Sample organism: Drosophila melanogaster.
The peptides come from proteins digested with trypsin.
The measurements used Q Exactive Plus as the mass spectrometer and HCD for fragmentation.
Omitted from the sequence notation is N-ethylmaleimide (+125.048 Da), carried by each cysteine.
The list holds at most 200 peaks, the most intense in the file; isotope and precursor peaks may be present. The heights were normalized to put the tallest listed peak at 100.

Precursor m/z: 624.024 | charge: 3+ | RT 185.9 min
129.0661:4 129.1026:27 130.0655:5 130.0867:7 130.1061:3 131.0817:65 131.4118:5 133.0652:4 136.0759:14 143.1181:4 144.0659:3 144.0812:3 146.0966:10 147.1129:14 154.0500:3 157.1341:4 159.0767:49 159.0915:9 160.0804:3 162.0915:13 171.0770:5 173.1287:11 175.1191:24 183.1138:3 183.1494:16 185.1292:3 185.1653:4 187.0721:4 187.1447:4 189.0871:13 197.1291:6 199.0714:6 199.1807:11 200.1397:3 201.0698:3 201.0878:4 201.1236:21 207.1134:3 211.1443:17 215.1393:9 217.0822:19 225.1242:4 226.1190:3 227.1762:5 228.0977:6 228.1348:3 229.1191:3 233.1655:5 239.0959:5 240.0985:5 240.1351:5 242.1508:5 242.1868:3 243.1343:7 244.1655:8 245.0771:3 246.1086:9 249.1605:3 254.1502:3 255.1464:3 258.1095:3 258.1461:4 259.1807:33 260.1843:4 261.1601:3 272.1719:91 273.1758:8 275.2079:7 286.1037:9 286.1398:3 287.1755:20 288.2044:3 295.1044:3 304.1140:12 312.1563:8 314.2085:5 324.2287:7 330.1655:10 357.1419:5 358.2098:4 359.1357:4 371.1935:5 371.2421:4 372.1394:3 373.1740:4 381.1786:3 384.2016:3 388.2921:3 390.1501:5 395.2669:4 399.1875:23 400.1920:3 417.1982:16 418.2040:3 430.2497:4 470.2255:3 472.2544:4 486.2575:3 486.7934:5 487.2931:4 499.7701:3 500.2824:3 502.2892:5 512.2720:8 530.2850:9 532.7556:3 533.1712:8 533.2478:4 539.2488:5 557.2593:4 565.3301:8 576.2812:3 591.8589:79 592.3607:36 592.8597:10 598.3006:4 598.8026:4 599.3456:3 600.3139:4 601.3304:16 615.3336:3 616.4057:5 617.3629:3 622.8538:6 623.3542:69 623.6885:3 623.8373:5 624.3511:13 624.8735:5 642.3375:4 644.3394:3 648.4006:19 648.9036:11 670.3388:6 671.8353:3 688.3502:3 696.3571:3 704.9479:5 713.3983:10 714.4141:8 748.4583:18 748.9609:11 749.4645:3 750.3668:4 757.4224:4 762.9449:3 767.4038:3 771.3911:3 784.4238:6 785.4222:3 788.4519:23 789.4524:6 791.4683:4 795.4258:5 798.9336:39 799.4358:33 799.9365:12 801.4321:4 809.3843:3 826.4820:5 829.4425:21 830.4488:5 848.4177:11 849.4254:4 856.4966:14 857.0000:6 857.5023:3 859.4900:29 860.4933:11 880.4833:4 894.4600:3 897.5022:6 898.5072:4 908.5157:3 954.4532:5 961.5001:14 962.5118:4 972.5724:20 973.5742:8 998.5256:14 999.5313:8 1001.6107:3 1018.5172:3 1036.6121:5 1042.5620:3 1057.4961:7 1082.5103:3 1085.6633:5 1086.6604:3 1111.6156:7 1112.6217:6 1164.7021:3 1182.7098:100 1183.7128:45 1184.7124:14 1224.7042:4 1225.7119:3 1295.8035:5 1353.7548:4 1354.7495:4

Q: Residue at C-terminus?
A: K = lysine.

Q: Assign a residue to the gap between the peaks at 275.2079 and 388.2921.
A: Observed difference: 113.0842. Matching residue: leucine or isoleucine (L/I). Residue mass: 113.0841.

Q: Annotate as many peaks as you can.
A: 147.1129: y1, 275.2079: y2, 388.2921: y3, 616.4057: y5, 788.4519: y7, 859.4900: y8, 430.2497: y8++, 972.5724: y9, 486.7934: y9++, 1085.6633: y10, 1182.7098: y11, 591.8589: y11++, 1295.8035: y12, 648.4006: y12++, 704.9479: y13++, 748.4583: y14++, 856.4966: y16++, 159.0767: b2, 246.1086: b3, 688.3502: b7, 129.1026: y1-H2O, 130.0867: y1-NH3, 1164.7021: y11-H2O, 228.0977: b3-H2O, 357.1419: b4-H2O, 557.2593: b6-H2O, 670.3388: b7-H2O, 880.4833: b9-H2O, 131.0817: a2, 242.1508: int(LAG), 286.1037: int(SES-H2O), 304.1140: int(SES), 312.1563: int(ESL-H2O), 314.2085: int(SLI), 324.2287: int(LIP), 330.1655: int(ESL), 395.2669: int(PLLA), 417.1982: int(SESL), 130.1061: y1-H2O isotope, 160.0804: b2 isotope, 418.2040: int(SESL) isotope, 487.2931: y9++ isotope, 592.3607: y11++ isotope, 592.8597: y11++ 2nd isotope, 648.9036: y12++ isotope, 748.9609: y14++ isotope, 749.4645: y14++ 2nd isotope, 789.4524: y7 isotope, 857.0000: y16++ isotope, 857.5023: y16++ 2nd isotope, 860.4933: y8 isotope, 973.5742: y9 isotope, 1086.6604: y10 isotope, 1183.7128: y11 isotope, 1184.7124: y11 2nd isotope

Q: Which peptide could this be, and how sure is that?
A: SASESLIPLLAGDEVLKK
Confidence: 0.99
Close rivals: none found

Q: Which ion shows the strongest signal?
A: Assignment for m/z 1182.7098: y11, i.e. the last 11 residues (PLLAGDEVLKK), charge 1+.